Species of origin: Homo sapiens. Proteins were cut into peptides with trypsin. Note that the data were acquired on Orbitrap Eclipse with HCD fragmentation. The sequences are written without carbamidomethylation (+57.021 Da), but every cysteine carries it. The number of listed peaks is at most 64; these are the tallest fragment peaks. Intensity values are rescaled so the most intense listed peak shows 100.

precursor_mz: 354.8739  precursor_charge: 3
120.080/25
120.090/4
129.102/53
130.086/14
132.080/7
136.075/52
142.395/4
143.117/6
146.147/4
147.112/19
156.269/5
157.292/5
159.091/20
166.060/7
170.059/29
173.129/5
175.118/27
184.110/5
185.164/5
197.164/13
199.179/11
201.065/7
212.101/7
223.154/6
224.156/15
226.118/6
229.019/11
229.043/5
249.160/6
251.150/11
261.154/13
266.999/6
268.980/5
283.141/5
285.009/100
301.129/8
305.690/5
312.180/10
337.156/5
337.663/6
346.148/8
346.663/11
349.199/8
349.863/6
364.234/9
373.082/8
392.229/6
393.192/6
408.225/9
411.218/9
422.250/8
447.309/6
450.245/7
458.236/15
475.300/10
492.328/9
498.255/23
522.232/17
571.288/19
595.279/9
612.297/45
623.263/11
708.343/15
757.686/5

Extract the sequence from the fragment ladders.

The 3+ precursor ion, m/z 354.8739, has neutral mass 1061.600 Da.

From a start of water plus a proton (19.018), the y ions read from the C-terminal end:
y1 147.112: +128.094 = K
y2 261.154: +114.042 = N
y3 408.225: +147.071 = F
y4 571.288: +163.063 = Y
y5 708.343: +137.055 = H
Last y ion to MH+: 354.26 = a stretch of undetermined residues

Result: {354.26}HYFNK, incomplete where a mass is shown.

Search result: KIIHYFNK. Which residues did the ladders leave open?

KII weighs 354.263, for the gap of 354.26.
Its calculated mass is 1061.602 Da, and the precursor gives 1061.600.

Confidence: high, 99%
Peak assignments: 120.080 (immonium F), 129.102 (y1-H2O), 130.086 (y1-NH3), 136.075 (immonium Y), 147.112 (y1), 261.154 (y2), 349.199 (p-NH3 3+), 364.234 (IIH internal), 408.225 (y3), 411.218 (y6 2+), 450.245 (b7-NH3 2+), 475.300 (b4-NH3), 492.328 (b4), 571.288 (y4), 708.343 (y5)